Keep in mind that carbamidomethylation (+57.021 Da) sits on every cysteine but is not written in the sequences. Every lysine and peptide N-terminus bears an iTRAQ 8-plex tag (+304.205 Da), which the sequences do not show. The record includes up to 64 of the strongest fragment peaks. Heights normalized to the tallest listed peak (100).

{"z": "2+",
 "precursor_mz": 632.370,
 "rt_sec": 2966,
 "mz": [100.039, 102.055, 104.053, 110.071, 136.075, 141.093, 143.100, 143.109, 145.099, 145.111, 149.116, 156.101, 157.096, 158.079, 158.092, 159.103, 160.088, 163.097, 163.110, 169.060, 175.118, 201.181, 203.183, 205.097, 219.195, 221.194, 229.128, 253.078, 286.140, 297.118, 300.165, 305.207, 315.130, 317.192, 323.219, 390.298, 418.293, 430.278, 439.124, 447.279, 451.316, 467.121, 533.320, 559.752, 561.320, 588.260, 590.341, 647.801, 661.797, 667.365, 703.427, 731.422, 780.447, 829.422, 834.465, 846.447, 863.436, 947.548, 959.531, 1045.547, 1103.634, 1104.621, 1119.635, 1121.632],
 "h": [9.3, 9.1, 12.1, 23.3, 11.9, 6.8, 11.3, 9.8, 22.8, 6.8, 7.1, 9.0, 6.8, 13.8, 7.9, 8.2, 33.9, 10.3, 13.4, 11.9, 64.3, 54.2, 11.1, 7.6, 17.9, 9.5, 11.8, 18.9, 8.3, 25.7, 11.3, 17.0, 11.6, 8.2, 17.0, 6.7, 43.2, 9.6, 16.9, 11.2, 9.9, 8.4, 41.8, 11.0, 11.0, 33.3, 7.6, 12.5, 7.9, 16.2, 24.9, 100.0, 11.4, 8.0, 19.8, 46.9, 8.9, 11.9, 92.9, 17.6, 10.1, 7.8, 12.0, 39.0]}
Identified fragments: 104.053 M immonium, 158.092 y1-NH3, 175.118 y1, 229.128 y2-NH3, 286.140 int. DGL, 300.165 y3-NH3, 317.192 y3, 390.298 a1, 418.293 b1, 430.278 y4, 533.320 b2, 561.320 y5, 590.341 b3, 703.427 b4, 731.422 y7, 829.422 y8-NH3, 834.465 b5, 846.447 y8, 947.548 b6
Top candidate: LDGLMLAAR (99%)
Modified residues: only the fixed ones; Chemical formula: C48[13C]7H98N15[15N]O15S; Calculated mass: 1262.7323 Da; Intensity explained: 38%; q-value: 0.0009; Measured neutral mass: 1262.725 Da; Order taken from the database: none

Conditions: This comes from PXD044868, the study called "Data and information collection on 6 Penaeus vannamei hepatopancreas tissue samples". Sampled organism(s): Penaeus vannamei. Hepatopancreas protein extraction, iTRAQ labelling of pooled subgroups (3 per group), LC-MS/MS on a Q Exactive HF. The sample: material: hepatopancreas; treatment: white spot syndrome virus infection; time: 12 h post infection. enzyme=trypsin. Instrument of acquisition: Q Exactive HF.